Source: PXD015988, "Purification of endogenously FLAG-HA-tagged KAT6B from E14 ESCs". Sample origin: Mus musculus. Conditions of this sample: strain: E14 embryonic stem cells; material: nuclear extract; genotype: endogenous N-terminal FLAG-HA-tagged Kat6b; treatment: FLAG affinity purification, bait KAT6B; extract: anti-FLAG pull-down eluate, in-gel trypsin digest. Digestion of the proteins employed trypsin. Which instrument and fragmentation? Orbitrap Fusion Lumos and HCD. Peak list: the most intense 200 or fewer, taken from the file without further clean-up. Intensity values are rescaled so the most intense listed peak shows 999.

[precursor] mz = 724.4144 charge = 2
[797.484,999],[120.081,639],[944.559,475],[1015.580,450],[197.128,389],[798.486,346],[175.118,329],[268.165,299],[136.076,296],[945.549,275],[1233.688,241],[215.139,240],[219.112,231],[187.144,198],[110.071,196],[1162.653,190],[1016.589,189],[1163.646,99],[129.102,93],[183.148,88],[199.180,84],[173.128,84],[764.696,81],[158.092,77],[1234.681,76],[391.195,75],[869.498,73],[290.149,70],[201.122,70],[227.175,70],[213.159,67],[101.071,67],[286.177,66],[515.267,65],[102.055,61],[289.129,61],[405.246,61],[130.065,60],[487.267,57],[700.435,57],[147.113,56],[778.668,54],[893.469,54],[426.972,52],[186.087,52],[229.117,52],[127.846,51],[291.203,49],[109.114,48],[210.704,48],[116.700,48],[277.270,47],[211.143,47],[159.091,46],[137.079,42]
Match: LTAFAFPGELLLR
Conf.: good
Chemical formula: C70H110N16O17 | Explained intensity: 70% | Bonds covered: 7 of 12 | Organism: Mus musculus | Observed mass: 1446.814 Da | Order not shown by the fragments: L1-T2, G8-L12
Marked peaks: 102.06 -> E immonium | 120.08 -> F immonium | 158.09 -> y1-NH3+ | 175.12 -> y1+ | 187.14 -> a2+ | 197.13 -> b2-H2O+ | 199.18 -> internal-LL-CO | 215.14 -> b2+ | 219.11 -> internal-AF | 227.18 -> internal-LL | 268.17 -> b3-H2O+ | 286.18 -> b3+ | 290.15 -> internal-AFA | 391.20 -> internal-TAFA | 700.44 -> y6+ | 797.48 -> y7+ | 798.49 -> y7+ isotope | 944.56 -> y8+ | 1015.58 -> y9+ | 1016.59 -> y9+ isotope | 1162.65 -> y10+ | 1233.69 -> y11+ | 1234.68 -> y11+ isotope